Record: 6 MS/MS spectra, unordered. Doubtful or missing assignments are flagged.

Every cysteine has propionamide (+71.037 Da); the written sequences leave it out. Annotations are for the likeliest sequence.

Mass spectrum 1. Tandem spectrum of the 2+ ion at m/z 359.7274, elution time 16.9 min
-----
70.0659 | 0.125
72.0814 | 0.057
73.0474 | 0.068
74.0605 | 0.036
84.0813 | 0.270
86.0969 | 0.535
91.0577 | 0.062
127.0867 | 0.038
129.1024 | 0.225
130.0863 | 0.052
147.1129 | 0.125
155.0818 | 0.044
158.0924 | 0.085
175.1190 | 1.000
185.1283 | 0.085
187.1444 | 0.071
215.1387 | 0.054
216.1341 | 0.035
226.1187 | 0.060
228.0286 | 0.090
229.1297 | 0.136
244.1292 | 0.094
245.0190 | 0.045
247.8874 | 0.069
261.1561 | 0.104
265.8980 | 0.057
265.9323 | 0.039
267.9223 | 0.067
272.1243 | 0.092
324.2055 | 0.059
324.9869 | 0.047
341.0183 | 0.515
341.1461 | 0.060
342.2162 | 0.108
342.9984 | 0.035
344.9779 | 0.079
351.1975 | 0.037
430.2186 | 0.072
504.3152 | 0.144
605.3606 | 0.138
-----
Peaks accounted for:
y1 +K	147.1129
y5	504.3152
y6 +T	605.3606
b2 +IT	215.1387
y1-H2O	129.1024
y1-NH3	130.0863
a2	187.1444
internal TAA-H2O	226.1187
internal TAA	244.1292
immonium T	74.0605
immonium K-NH3	84.0813
immonium L/I	86.0969
Putative peptide: ITAASKK (85%)
Mass error: +2.4 ppm; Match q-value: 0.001; Species: Homo sapiens

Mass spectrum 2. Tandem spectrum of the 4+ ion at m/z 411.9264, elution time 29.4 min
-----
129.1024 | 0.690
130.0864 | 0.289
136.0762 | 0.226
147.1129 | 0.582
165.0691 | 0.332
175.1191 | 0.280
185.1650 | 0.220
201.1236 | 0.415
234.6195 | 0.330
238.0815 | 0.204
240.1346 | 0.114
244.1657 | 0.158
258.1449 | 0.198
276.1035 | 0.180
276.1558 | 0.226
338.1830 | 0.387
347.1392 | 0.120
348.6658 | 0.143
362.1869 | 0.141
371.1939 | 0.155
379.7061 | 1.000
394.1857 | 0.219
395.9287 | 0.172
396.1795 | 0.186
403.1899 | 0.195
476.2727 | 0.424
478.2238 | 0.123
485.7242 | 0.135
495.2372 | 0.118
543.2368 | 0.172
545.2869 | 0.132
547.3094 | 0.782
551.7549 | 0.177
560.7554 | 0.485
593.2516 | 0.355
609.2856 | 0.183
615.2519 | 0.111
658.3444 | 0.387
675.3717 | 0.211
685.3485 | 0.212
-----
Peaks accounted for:
y1 +R	175.1191
y2 +Y	338.1830
b4-H2O	478.2238
b5-H2O	593.2516
precursor-CH4SO 4+	395.9287
immonium Y	136.0762
precursor-CH4SO 4+ M+1	396.1795
Putative peptide: SRDHDYRDM(ox)DYR (60%)

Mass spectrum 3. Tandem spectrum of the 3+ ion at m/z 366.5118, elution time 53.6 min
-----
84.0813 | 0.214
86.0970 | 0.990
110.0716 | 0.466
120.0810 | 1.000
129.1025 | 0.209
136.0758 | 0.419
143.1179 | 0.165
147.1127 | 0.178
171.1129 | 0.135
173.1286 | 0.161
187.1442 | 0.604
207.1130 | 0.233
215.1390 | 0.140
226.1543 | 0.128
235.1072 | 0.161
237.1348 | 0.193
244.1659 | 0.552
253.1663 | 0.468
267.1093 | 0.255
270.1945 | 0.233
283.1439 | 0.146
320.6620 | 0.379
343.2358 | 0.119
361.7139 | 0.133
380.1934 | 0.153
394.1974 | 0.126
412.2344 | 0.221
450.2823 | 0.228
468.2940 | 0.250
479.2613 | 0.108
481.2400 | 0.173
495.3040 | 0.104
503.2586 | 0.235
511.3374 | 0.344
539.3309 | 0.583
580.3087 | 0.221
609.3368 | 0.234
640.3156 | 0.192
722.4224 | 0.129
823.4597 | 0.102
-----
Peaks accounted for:
y4	503.2586
y5 +H	640.3156
y5 2+	320.6620
y6 2+ +F	394.1974
a2	283.1439
immonium H	110.0716
immonium F	120.0810
immonium Y	136.0758
Putative peptide: FYFHDNVR (90%)
Mass error: +4.1 ppm; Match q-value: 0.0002; Species: Homo sapiens

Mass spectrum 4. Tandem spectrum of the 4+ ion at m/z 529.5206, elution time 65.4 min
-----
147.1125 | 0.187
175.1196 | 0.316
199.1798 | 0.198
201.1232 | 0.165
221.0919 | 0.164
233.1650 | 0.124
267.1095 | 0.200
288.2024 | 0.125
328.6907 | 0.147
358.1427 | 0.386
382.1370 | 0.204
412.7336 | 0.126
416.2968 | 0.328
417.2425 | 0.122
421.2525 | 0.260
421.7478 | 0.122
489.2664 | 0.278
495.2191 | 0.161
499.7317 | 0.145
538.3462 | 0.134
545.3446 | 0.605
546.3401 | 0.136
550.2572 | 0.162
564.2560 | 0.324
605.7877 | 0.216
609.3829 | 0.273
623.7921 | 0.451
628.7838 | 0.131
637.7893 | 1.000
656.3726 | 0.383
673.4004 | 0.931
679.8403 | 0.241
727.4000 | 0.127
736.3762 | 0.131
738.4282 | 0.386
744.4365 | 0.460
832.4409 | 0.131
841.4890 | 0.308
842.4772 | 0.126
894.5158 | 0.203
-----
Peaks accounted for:
y1 +K	147.1125
y3 +LR	416.2968
y4 +E	545.3446
y5 +Q	673.4004
y6 +A	744.4365
y7 +P	841.4890
y7 2+	421.2525
b2 +HE	267.1095
b3 +D	382.1370
b4 +L	495.2191
b8 2+	499.7317
b9 2+ +E	564.2560
b10 2+ +F	637.7893
y5-NH3	656.3726
y5-NH3 2+	328.6907
y6-NH3	727.4000
y7-NH3 2+	412.7336
b10-H2O 2+	628.7838
Putative peptide: HEDLKDM(ox)LEFPAQELRK (99%)
Mass error: +3.1 ppm; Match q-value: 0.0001; Species: Homo sapiens

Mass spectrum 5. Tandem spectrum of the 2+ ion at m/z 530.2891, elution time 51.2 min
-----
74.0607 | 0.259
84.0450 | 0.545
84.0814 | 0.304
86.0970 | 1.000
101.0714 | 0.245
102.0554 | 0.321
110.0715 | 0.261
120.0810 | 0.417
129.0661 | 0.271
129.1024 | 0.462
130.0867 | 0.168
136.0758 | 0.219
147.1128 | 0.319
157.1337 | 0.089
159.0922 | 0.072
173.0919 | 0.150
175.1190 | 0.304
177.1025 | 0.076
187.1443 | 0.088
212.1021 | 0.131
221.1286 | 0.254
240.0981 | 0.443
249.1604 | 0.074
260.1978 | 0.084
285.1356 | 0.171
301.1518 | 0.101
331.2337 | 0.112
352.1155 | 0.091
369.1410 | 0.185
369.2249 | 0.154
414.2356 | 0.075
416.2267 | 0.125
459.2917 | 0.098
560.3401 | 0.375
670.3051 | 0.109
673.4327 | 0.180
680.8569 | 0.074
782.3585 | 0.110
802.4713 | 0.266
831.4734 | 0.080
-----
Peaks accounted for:
y1 +K	147.1128
y2 +I	260.1978
y3 +A	331.2337
y4 +Q	459.2917
y5 +T	560.3401
y7 +EL	802.4713
y1-H2O	129.1024
y1-NH3	130.0867
b2-H2O	240.0981
b3-H2O	369.1410
a1	102.0554
internal TQA	301.1518
internal LTQA	414.2356
immonium T	74.0607
immonium E-H2O	84.0450
immonium K-NH3	84.0814
immonium L/I	86.0970
immonium Q	101.0714
Putative peptide: EQELTQAIK (99%)
Mass error: +2.7 ppm; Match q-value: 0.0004; Species: Homo sapiens

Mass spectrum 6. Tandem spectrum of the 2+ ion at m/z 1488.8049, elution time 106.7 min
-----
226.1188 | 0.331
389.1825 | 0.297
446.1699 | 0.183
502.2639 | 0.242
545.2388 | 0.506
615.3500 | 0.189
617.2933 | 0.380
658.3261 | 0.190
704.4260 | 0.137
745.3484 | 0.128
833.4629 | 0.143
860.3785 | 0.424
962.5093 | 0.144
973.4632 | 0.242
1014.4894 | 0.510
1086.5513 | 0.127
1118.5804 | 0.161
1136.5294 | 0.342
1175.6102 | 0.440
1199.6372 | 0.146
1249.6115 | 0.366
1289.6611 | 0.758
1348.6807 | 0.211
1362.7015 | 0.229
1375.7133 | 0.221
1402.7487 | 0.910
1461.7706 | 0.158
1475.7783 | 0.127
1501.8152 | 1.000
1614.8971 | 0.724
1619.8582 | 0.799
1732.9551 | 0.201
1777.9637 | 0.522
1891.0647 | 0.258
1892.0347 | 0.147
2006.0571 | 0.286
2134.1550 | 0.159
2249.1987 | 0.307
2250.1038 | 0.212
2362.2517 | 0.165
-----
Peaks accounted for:
y6	704.4260
y7 +E	833.4629
y8 +E	962.5093
y10 +GV	1118.5804
y11 +G	1175.6102
y12 +N	1289.6611
y13 +I	1402.7487
y14 +V	1501.8152
y15 +I	1614.8971
y16 +Y	1777.9637
y17 +L	1891.0647
y18 +D	2006.0571
y19 +Q	2134.1550
y21 +LD	2362.2517
y24 2+ +PQY	1375.7133
b5	615.3500
b9	1086.5513
b10 +L	1199.6372
b11 +Y	1362.7015
b12 +I	1475.7783
internal PQ	226.1188
internal PQY	389.1825
internal LPQY	502.2639
internal PQYLD	617.2933
internal PQYLDQ	745.3484
Putative peptide: LLPQYLDQDLYIVINGGVEETTELLK (99%)
Mass error: +7.0 ppm; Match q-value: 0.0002; Species: Homo sapiens

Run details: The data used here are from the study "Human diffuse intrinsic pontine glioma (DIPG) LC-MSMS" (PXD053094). The sample was taken from Homo sapiens. Whole-cell lysates of DIPG cells immunoprecipitated with anti-Flag affinity gel, eluates run on SDS-PAGE, Coomassie-stained bands excised, in-gel digested and analysed by LC-MS/MS on a Q Exactive HF; database search against human UniProt at 1% FDR. For digestion, trypsin was used. Acquisition: HCD on Q Exactive HF.